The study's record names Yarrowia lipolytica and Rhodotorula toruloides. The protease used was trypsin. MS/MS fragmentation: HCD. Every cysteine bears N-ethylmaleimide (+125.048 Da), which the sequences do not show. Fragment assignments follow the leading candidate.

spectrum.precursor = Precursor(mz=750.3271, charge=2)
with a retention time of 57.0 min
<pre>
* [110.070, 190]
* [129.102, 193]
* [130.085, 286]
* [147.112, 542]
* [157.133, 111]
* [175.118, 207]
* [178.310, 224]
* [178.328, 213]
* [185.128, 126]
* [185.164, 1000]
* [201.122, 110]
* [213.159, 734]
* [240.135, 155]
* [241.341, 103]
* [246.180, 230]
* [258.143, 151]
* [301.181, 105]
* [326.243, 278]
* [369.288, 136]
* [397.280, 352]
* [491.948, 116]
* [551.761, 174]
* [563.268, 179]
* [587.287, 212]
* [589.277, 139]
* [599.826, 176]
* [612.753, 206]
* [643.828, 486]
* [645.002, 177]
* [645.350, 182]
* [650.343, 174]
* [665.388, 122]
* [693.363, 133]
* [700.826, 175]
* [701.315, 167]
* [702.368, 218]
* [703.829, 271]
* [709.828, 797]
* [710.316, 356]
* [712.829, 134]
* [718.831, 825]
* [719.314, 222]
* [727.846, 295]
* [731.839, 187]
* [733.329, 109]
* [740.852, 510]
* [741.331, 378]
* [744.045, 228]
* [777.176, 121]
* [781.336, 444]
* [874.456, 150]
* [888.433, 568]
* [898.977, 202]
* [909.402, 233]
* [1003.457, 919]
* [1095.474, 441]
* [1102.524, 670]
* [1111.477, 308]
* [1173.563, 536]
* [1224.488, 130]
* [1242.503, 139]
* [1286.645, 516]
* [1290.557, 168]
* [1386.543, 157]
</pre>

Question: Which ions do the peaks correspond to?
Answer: 129.10 y1-H2O+, 130.09 y1-NH3+, 147.11 y1+, 240.14 b3-H2O+, 258.14 b3+, 563.27 y5+, 612.75 y10-H2O++, 719.31 b6+, 741.33 prec-H2O++, 781.34 y7+, 909.40 y8+, 1095.47 y9+, 1224.49 b11+, 1242.50 y10+, 1386.54 y12+

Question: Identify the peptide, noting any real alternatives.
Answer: {"IGSM(+15.99)WQSMTDAEK": "99%"}

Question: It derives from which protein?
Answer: RHTO0S04e03884g1_1 (RHTO0S_04e03884g, A0A061AP35, Rhodotorula toruloides), residues 131 to 143; number of other genes with the same peptide: 2.

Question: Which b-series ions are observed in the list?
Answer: b3, b6 and b11.

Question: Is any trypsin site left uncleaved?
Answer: No missed sites.

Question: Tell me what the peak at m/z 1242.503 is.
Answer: The peak at m/z 1242.503 is the ion y10+, which here means the last 10 residues (MWQSMTDAEK), charge 1+.